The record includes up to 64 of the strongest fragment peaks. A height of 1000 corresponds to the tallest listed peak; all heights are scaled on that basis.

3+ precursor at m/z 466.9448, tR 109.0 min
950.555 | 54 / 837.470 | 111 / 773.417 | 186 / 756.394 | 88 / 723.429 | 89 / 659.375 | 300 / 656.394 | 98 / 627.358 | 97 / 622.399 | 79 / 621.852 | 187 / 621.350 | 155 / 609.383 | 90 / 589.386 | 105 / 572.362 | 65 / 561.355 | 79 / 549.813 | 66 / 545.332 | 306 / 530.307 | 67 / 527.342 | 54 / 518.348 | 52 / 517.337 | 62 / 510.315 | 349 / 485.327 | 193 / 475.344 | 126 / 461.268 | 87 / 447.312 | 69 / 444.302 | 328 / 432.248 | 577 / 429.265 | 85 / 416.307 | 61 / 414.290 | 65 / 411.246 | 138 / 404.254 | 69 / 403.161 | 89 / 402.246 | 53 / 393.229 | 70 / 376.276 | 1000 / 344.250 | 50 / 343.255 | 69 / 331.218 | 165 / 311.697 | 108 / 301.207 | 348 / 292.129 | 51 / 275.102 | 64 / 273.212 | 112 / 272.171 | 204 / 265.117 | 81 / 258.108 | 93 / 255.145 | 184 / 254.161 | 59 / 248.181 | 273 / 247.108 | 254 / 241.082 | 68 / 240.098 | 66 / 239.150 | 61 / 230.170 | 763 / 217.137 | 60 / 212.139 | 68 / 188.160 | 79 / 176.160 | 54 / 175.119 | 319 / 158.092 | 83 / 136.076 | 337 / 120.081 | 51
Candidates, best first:
1. (+229.16)-AMLNNVVRPR (firm, 99%)
Mods: a TMT 6/10/11-plex tag on the N-terminus
Calculated monoisotopic mass: 1397.8128 Da
Error: -0.2 ppm
Explained intensity: 48%
Cleavages seen: 8 of 9
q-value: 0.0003
From protein: Protein HTATIP2 (HTATIP2, Q9BUP3)
Location: 209-218
Taxon: Homo sapiens
Explained peaks:
  158.092 y1-NH3
  175.119 y1
  230.170 cleaved tag
  254.161 y2-H2O
  255.145 y2-NH3
  272.171 y2
  273.212 a1
  301.207 b1
  404.254 a2
  411.246 y3-NH3
  432.248 b2
  461.268 parent-NH3^3+
  510.315 y4-NH3
  517.337 a3
  527.342 y4
  545.332 b3
  549.813 y9^2+
  609.383 y5-NH3
  659.375 b4
  723.429 y6-NH3
  756.394 b5-NH3
  773.417 b5
  837.470 y7-NH3
  950.555 y8-NH3

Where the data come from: This one is from Homo sapiens. Sample conditions: material: lung tissue; clinical group: never-smoker lung adenocarcinoma without EGFR or ALK alteration; extract: tryptic peptides, high-pH reversed-phase fraction, global proteome; fraction: 20. Protease: trypsin. Spectra were recorded on Q Exactive using HCD fragmentation.